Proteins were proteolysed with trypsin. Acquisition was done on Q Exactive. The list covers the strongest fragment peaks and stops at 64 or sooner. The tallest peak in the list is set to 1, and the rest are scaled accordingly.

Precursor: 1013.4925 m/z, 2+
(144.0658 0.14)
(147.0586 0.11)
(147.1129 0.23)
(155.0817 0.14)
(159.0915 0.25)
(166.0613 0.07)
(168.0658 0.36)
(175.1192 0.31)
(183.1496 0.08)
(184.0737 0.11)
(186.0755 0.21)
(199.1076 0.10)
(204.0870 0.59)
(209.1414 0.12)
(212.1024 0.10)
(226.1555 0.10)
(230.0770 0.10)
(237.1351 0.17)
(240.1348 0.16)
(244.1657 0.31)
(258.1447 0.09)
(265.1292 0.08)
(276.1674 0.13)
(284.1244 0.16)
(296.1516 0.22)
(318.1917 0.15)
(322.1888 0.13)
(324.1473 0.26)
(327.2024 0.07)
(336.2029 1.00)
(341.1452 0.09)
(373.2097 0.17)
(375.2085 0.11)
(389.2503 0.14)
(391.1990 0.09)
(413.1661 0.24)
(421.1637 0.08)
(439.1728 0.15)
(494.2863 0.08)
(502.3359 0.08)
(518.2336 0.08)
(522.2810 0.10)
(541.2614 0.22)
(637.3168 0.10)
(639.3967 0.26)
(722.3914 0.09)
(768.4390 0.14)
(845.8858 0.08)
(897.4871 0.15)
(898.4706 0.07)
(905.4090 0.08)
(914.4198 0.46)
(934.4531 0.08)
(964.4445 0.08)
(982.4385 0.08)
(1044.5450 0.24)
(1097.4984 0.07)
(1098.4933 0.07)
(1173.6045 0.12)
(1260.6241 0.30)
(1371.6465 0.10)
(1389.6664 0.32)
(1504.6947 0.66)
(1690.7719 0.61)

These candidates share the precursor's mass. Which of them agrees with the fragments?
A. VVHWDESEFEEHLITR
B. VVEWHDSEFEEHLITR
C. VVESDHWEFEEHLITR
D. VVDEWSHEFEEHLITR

A; VVHWDESEFEEHLITR.

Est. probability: 0.90
Assigned peaks:
y1	175.1192
y2	276.1674
y3	389.2503
y4	502.3359
y5	639.3967
y6	768.4390
y7	897.4871
y8	1044.5450
y9	1173.6045
y10	1260.6241
y11	1389.6664
y12	1504.6947
y13	1690.7719
y13 2+	845.8858
y14 2+	914.4198
b3	336.2029
b4	522.2810
b5	637.3168
b8	982.4385
y11-H2O	1371.6465
y14-H2O 2+	905.4090
b3-H2O	318.1917
a4	494.2863
int. VH-CO	209.1414
int. VH	237.1351
int. HW-CO	296.1516
int. HW	324.1473
int. HWD	439.1728
immonium W	159.0915